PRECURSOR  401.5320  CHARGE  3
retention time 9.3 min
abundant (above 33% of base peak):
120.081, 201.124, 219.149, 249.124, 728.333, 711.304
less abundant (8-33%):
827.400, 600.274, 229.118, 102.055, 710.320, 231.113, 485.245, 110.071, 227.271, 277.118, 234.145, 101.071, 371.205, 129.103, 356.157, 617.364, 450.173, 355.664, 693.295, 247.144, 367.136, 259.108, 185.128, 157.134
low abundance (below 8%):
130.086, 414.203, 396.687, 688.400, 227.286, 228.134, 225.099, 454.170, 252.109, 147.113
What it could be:
#1 VEFVQDNHSK, high, 99%
Modified residues: none; Elemental formula: C52H79N15O18; Calculated monoisotopic mass: 1201.5728 Da; Bond coverage: 8 of 9; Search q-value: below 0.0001
Interpreted peaks: 147.113 [y1 +K] | 234.145 [y2 +S] | 371.205 [y3 +H] | 485.245 [y4 +N] | 600.274 [y5 +D] | 728.333 [y6 +Q] | 827.400 [y7 +V] | 414.203 [y7++] | 229.118 [b2 +VE] | 129.103 [y1-H2O] | 130.086 [y1-NH3] | 710.320 [y6-H2O] | 711.304 [y6-NH3] | 355.664 [y6-H2O++] | 356.157 [y6-NH3++] | 201.124 [a2] | 219.149 [FV-CO internal] | 225.099 [HS internal] | 228.134 [VQ internal] | 247.144 [FV internal] | 249.124 [EF-CO internal] | 252.109 [NH internal] | 259.108 [EF-H2O internal] | 277.118 [EF internal] | 367.136 [DNH internal] | 454.170 [DNHS internal] | 101.071 [imm Q] | 102.055 [imm E] | 110.071 [imm H] | 120.081 [imm F]

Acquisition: Digested with trypsin. Fragmentation was done with HCD.